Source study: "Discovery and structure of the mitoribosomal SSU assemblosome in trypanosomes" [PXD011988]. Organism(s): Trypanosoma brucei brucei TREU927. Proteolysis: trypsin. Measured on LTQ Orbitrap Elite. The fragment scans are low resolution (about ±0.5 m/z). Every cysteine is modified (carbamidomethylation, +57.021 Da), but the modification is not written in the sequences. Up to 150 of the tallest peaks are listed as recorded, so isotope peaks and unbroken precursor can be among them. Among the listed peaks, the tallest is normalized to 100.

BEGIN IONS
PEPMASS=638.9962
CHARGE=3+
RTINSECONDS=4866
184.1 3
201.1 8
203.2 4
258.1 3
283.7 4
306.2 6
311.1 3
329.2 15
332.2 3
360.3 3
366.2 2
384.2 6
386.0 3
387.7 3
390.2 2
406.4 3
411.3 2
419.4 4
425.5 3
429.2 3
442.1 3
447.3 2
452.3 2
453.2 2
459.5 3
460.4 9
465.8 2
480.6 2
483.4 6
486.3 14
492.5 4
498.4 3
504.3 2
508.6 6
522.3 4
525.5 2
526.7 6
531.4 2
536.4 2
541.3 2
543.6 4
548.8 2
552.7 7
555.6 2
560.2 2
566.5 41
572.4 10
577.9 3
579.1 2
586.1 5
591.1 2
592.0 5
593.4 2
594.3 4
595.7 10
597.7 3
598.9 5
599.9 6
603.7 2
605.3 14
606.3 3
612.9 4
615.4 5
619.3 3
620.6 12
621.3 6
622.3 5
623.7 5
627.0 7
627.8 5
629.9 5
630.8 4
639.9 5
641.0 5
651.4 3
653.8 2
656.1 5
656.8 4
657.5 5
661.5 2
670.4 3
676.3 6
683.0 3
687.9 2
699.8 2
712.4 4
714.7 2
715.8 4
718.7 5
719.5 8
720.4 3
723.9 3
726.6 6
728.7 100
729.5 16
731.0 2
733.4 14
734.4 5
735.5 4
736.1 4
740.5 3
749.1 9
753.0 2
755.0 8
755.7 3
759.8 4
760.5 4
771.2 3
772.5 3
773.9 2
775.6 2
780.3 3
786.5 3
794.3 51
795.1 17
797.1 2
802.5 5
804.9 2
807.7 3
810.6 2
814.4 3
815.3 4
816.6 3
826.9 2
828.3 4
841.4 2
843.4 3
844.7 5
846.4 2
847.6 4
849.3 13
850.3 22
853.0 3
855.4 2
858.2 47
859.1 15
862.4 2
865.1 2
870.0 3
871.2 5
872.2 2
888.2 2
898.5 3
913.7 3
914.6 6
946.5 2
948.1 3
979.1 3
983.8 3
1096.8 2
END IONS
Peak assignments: 306.2 -> y2; 419.4 -> y3; 605.3 -> y4; 733.4 -> y5; 728.7 -> y11++; 486.3 -> y11+++; 794.3 -> y12++; 858.2 -> y13++; 572.4 -> y13+++; 329.2 -> b3; 460.4 -> b4; 749.1 -> b12++; 606.3 -> y4 M+1; 734.4 -> y5 M+1
Best candidate: AEQMPYVHLLQWLMR
Confidence: 99%
Alternative assignments: nothing close
Mods: none
Theoretical neutral mass: 1913.9644 Da
Explained intensity: 34%
Bond coverage: 7 of 14
Protein: Methyltransferase domain-containing protein (Tb10.70.5080, Q38BY6)
Location: 240-254
Precursor neutral mass: 1913.967 Da
Residues whose order the peaks leave open: A1-E2, P5-L10, M14-R15